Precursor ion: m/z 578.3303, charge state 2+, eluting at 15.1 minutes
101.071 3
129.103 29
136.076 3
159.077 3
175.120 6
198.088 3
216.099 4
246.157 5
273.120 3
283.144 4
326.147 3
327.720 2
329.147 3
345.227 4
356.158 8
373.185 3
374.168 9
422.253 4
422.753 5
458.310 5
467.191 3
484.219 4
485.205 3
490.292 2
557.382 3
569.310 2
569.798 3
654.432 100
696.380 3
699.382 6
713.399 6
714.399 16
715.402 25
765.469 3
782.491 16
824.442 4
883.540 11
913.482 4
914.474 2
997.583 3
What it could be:
* ASNTQPVLVAR: 0.99
Calculated mass: 1154.6408 Da | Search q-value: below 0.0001 | Neutral mass: 1154.646 Da | Order not shown by the fragments: A1-S2
Ion assignments: 175.12 is y1, 246.16 is y2, 345.23 is y3, 458.31 is y4, 557.38 is y5, 654.43 is y6, 327.72 is y6²⁺, 782.49 is y7, 883.54 is y8, 997.58 is y9, 159.08 is b2, 273.12 is b3, 374.17 is b4, 765.47 is y7-NH3, 490.29 is y9-H2O²⁺, 356.16 is b4-H2O, 484.22 is b5-H2O, 485.21 is b5-NH3, 198.09 is internal NT-H2O, 216.10 is internal NT, 101.07 is imm. Q

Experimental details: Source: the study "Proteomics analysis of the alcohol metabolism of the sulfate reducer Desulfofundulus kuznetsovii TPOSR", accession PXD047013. The biological material was derived from Desulfofundulus sp. TPOSR. Recorded for this sample: strain: TPOSR (DSM 110707); genome: GCF_011393055.1; material: cells; treatment: lactate (20 mM) as electron donor; time: mid-exponential phase. The protease here was trypsin. Precursors were fragmented using HCD; instrument: Orbitrap Exploris 480.